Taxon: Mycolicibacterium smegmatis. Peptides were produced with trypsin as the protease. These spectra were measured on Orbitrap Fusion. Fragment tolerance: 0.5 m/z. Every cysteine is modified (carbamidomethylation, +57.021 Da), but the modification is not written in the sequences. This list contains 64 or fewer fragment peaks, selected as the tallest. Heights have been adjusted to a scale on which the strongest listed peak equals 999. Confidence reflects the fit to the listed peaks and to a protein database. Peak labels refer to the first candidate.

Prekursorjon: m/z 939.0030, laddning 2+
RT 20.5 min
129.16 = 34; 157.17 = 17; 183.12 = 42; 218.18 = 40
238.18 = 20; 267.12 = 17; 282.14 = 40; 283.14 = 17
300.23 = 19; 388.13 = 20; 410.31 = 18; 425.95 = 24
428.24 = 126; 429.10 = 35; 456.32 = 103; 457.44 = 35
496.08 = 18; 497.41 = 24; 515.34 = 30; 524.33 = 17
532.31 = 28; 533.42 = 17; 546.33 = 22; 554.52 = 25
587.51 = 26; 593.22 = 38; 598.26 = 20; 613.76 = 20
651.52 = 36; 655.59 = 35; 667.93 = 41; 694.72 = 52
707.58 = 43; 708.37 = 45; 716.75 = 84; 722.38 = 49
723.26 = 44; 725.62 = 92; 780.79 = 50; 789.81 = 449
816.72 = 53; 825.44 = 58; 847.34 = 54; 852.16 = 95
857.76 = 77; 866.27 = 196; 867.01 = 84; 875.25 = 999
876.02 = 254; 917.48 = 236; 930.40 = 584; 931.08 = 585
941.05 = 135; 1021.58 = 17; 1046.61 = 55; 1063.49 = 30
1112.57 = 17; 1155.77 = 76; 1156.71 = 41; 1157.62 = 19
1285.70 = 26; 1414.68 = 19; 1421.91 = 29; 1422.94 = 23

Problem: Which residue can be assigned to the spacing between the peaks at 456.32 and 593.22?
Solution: The gap is 136.90, which matches histidine (H), residue mass 137.06.

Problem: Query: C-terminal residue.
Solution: Lysine (K)

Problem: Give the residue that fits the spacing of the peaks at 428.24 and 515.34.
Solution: For a gap of 87.10, the match is serine (S), with residue mass 87.03.

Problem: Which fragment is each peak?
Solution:
218.18 → y2 +AK
428.24 → y4 +PI
515.34 → y5 +S
1155.77 → y12
789.81 → y15²⁺ +RHE
300.23 → b3 +LAD
456.32 → b4 +R
593.22 → b5 +H
722.38 → b6 +E
1063.49 → b10
725.62 → b14²⁺
866.27 → b17²⁺ +PIA
129.16 → y1-H2O
410.31 → y4-H2O
497.41 → y5-H2O
282.14 → b3-H2O
1046.61 → b10-NH3
157.17 → a2
930.40 → parent-H2O²⁺
429.10 → y4 13C
457.44 → b4 13C
1156.71 → y12 13C

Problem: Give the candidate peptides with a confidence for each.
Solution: LADRHEAGGRPTTSPIAK
Estimated probability: 99%